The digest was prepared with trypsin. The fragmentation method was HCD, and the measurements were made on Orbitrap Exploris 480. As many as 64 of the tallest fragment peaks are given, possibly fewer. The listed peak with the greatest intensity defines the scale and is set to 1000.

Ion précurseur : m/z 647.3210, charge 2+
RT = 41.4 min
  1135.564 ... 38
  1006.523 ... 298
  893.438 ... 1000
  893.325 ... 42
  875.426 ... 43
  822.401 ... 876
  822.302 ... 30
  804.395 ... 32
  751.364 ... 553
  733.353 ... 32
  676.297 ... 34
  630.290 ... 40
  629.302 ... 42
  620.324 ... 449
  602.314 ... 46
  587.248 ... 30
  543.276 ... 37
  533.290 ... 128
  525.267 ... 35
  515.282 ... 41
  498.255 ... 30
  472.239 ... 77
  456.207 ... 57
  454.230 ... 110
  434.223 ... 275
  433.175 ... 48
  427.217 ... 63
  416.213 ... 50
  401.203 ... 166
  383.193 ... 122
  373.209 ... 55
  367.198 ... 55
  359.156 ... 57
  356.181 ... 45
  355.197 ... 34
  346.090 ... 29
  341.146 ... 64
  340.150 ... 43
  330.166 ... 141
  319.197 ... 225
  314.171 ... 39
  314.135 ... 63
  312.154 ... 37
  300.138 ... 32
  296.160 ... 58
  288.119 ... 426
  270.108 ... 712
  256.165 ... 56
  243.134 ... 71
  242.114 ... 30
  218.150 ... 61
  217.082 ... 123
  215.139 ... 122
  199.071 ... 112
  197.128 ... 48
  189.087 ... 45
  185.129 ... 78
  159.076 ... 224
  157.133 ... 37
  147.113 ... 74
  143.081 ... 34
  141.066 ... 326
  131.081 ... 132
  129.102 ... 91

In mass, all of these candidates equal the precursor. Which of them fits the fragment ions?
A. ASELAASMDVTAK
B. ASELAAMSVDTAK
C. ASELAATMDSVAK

Selected: B, ASELAAMSVDTAK. Counting the matched b and y ions gives 14 for A, 16 for B and 12 for C.

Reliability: 99%
Explained peaks:
147.113  y1
218.150  y2
319.197  y3
434.223  y4
533.290  y5
620.324  y6
751.364  y7
822.401  y8
893.438  y9
1006.523  y10
1135.564  y11
159.076  b2
288.119  b3
401.203  b4
472.239  b5
543.276  b6
129.102  y1-18
416.213  y4-18
515.282  y5-18
602.314  y6-18
733.353  y7-18
804.395  y8-18
875.426  y9-18
141.066  b2-18
270.108  b3-18
383.193  b4-18
454.230  b5-18
525.267  b6-18
131.081  a2
373.209  a4
143.081  internal AA
157.133  internal LA-28
185.129  internal LA
189.087  internal SE-28
199.071  internal SE-18
215.139  internal EL-28
217.082  internal SE
243.134  internal EL
256.165  internal LAA
296.160  internal ELA-18
312.154  internal SEL-18
314.171  internal ELA
330.166  internal SEL
433.175  internal MSVD